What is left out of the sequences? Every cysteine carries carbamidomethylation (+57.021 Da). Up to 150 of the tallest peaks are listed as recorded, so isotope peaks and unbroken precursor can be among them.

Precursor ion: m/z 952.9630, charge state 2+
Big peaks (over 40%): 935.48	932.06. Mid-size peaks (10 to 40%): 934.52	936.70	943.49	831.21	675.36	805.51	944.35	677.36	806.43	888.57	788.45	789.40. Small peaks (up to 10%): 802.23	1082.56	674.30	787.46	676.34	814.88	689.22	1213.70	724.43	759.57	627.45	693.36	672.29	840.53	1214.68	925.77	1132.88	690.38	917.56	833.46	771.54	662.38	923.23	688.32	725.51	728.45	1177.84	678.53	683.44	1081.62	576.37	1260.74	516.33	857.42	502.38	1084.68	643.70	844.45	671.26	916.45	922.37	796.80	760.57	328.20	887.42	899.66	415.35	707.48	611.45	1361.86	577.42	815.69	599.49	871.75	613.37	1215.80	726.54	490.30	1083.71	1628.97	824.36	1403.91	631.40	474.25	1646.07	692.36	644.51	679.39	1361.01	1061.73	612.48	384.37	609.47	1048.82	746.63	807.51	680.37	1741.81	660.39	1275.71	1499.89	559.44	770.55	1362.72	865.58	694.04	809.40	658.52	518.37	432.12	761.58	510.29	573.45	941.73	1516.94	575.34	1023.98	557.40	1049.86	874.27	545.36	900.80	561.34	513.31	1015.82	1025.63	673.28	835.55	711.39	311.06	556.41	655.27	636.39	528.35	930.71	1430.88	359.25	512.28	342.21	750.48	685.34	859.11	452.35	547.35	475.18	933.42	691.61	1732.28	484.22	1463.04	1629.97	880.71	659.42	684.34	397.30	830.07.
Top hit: (carb)-HFRDEELSCSVLELK 85%
Theoretical neutral mass: 1903.9098 Da
Mass error: +0.9 ppm
Explained intensity: 15%
Cleavages seen: 6 of 14
Peaks accounted for: b2 328.20; y4 502.38; y6 688.32; b5 728.45; b6 857.42; y8-H2O 917.56; y8 935.48; b14-NH3 1741.81

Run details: Sampled organism(s): Mus musculus. Sample conditions: strain: C57BL/6J; material: soleus muscle; treatment: spaceflight. Digestion: trypsin. The instrument was LTQ Orbitrap Elite. Fragment tolerance: 0.5 m/z.